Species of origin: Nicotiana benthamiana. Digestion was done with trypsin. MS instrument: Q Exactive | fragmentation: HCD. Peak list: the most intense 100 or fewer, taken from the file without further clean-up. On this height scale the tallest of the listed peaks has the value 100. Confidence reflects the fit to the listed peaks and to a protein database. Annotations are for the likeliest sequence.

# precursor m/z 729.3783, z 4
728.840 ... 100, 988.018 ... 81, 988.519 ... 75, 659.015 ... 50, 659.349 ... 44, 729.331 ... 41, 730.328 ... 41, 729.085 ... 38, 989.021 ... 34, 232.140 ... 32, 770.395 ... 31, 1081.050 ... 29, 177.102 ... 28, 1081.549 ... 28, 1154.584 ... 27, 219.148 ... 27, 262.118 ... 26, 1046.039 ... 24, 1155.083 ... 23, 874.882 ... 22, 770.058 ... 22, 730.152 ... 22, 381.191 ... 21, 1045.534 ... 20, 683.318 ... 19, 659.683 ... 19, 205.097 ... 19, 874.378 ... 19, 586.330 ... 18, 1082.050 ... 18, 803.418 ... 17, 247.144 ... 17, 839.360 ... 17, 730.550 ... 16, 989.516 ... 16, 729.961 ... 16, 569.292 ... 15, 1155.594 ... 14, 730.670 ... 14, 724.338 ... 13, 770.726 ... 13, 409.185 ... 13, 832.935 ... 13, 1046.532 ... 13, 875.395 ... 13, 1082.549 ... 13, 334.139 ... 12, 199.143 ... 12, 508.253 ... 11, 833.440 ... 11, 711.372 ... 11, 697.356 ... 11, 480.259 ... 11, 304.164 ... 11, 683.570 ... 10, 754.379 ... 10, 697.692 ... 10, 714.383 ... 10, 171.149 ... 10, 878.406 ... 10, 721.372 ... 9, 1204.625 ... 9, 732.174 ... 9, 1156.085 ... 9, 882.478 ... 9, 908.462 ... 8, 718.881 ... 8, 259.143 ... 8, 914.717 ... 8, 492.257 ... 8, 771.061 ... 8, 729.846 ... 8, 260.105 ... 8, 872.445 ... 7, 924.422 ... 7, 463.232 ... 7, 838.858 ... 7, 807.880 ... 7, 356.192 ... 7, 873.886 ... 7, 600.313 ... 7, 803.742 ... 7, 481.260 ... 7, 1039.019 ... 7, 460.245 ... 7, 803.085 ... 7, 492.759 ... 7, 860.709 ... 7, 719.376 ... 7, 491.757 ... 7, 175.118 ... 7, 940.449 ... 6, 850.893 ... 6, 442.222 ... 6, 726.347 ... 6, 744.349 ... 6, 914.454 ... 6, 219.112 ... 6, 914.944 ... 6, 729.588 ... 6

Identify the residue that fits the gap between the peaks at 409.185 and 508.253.
The spacing comes out at 99.068. That corresponds to valine (V), residue mass 99.068.

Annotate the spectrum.
y1 +R 175.118 | y2 +G 232.140 | y4 +ID 460.245 | y12^2 718.881 | y14^2 +LD 832.935 | y15^2 +V 882.478 | y17^3 +PN 659.015 | y18^3 +D 697.356 | y19^2 +A 1081.050 | y20^2 +F 1154.584 | y20^3 770.058 | y21^3 +V 803.085 | b2 +GF 205.097 | b3 +G 262.118 | b4 +F 409.185 | b5 +V 508.253 | b9 940.449 | b18^2 988.018 | b19^2 +D 1045.534 | a2 177.102 | a4 381.191 | a5 480.259 | internal VV-CO 171.149 | internal VV 199.143 | internal FA 219.112 | internal FV-CO 219.148 | internal FV 247.144 | internal GFV 304.164 | internal FAD 334.139 | a5+i 481.260 | y17^3+i 659.349 | y17^3+2i 659.683 | y18^3+i 697.692 | y20^3+i 770.395 | y20^3+2i 770.726 | y20^3+3i 771.061 | y21^3+i 803.418 | y14^2+i 833.440 | b18^2+i 988.519 | b18^2+2i 989.021 | b18^2+3i 989.516 | b19^2+i 1046.039 | b19^2+2i 1046.532 | y19^2+i 1081.549 | y19^2+2i 1082.050 | y19^2+3i 1082.549 | y20^2+i 1155.083 | y20^2+2i 1155.594 | y20^2+3i 1156.085

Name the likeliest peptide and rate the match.
#1 GFGFVVFADPNVLDRVLQDEHVIDGR (prob. 99%)

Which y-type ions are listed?
y1, y2, y4, y12, y14, y15, y17, y18, y19, y20 and y21.

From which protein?
Heterogeneous nuclear ribonucleoprotein 1-like (LOC104215605, A0A1U7VBL5, Nicotiana sylvestris), residues 48 to 73 (other genes whose proteins hold it: 1).